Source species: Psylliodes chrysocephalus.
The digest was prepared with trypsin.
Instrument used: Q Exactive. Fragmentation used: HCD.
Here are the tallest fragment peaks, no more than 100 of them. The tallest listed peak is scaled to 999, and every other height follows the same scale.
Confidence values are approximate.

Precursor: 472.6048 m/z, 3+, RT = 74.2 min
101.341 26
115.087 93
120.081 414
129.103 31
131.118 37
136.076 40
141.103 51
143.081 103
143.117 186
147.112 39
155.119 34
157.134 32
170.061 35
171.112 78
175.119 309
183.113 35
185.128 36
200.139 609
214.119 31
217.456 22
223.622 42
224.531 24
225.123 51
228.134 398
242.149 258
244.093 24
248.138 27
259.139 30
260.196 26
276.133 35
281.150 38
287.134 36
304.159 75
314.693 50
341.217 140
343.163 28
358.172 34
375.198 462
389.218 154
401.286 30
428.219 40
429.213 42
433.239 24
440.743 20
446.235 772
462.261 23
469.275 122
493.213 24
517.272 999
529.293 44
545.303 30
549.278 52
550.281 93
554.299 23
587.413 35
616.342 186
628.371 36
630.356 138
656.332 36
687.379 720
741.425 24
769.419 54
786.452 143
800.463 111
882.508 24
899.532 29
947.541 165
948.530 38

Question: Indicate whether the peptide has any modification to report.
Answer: No, there is none to report.

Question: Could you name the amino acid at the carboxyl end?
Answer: Arginine, symbol R.

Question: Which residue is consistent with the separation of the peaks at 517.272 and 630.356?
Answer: Delta = 113.084; match: leucine or isoleucine (L/I) (residue mass 113.084).

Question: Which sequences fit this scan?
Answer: NIIQFLGLAAAER [0.99]

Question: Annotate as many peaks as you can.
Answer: 115.087 = internal AA-CO; 120.081 = imm F; 143.081 = internal AA; 143.117 = internal LG-CO; 157.134 = internal LA-CO; 171.112 = internal LG; 175.119 = y1; 185.128 = internal LA; 200.139 = a2; 214.119 = internal AAA; 223.622 = y4(2+); 228.134 = b2; 242.149 = internal IQ; 248.138 = internal QF-CO; 259.139 = y5(2+); 276.133 = internal QF; 287.134 = y2-NH3; 304.159 = y2; 341.217 = b3; 343.163 = internal AAAE; 358.172 = y3-NH3; 375.198 = y3; 389.218 = internal IQF; 428.219 = y4-H2O; 429.213 = y4-NH3; 446.235 = y4; 469.275 = b4; 517.272 = y5; 529.293 = y10-H2O(2+); 616.342 = b5; 630.356 = y6; 687.379 = y7; 769.419 = b7-NH3; 786.452 = b7; 800.463 = y8; 882.508 = b8-NH3; 899.532 = b8; 947.541 = y9

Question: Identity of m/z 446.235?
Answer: You are looking at y4 at m/z 446.235, which corresponds to the last 4 residues (AAER), charge 1+.